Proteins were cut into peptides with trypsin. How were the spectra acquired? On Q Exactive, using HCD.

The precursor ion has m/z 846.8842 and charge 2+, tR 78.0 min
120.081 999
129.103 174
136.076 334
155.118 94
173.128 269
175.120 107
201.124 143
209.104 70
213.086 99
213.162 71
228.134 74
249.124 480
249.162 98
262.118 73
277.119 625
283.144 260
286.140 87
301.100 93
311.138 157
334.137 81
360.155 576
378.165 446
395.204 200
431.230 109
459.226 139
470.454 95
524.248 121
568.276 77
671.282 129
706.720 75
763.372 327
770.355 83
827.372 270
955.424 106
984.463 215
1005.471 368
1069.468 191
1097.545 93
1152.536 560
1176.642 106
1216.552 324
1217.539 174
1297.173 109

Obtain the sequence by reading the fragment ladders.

Taking the precursor at m/z 846.8842 with its charge of 2+, we get a neutral mass of 1691.754 Da.

y series from the C-terminal end, starting value H2O + H+ (19.018):
y1 175.120: +156.102 = R
y3 395.204: +220.084 = tentatively G + Y, order unknown
y4 524.248: +129.044 = E
y5 671.282: +147.034 = M(+15.99)
y6 770.355: +99.073 = V
y7 827.372: +57.017 = G
y8 955.424: +128.052 = Q
y9 1069.468: +114.044 = N
y10 1216.552: +147.084 = F
MH+ minus the last y ion: 476.21 = an unassigned stretch

b ladder (N-terminus first), start = proton (1.007):
b2 277.119: +276.112 = tentatively E + F, order unknown
b3 378.165: +101.046 = T

Joining the ladders at b 378.165 and y 1216.552: 99.05 = V

Result: <276.112>TVFNQGVM[Oxidation]E<220.084>R, incomplete where a mass is shown.

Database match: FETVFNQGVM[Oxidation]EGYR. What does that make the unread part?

276.112: FE, 276.111 by calculation
220.084: GY, 220.085 by calculation
The peptide's calculated mass is 1691.761 Da.

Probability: 99%
Interpreted peaks:
* 120.081 = imm. F
* 277.119 = b2
* 360.155 = b3-H2O
* 249.124 = a2
* 378.165 = b3
* 1005.471 = b9-NH3
* 136.076 = imm. Y
* 763.372 = y7-CH4SO
* 1216.552 = y10
* 827.372 = y7
* 173.128 = internal TV-CO
* 395.204 = y3
* 1069.468 = y9
* 201.124 = internal TV
* 459.226 = b4-H2O
* 671.282 = y5
* 524.248 = y4
* 175.120 = y1
* 955.424 = y8
* 770.355 = y6
* 262.118 = internal FN